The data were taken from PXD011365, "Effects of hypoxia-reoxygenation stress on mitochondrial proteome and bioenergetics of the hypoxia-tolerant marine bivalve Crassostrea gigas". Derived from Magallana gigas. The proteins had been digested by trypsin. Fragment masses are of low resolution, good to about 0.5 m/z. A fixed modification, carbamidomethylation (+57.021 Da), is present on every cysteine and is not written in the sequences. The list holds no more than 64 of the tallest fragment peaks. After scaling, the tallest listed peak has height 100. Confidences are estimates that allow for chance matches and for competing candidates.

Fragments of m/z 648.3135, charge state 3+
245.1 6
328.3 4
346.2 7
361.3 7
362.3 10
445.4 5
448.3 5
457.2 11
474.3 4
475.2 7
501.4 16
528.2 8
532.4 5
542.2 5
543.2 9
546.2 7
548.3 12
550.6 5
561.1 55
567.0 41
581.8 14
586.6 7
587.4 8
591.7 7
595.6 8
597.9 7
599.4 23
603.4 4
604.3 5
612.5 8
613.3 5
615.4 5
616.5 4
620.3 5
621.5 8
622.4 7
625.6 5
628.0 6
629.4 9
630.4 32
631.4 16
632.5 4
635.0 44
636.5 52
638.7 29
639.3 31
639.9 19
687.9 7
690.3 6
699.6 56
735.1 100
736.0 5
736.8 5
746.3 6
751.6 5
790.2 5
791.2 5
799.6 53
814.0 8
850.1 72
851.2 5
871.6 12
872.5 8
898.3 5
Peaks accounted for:
mz,ion
548.3,y(5)
501.4,y(9)++
599.4,y(11)++
635.0,y(12)++
699.6,y(13)++
735.1,y(14)++
799.6,y(15)++
850.1,y(16)++
567.0,y(16)+++
245.1,b(2)
346.2,b(3)
475.2,b(4)
546.2,b(5)
746.3,b(7)
457.2,b(4)-H2O
528.2,b(5)-H2O
Best hit: DETEAEAPVPQVESGEKK, probability 0.99
Chemical formula: C81H131N21O34; Theoretical neutral mass: 1941.9167 Da; Mass error: +1.0 ppm; Bonds covered: 8 of 17; Measured neutral mass: 1941.919 Da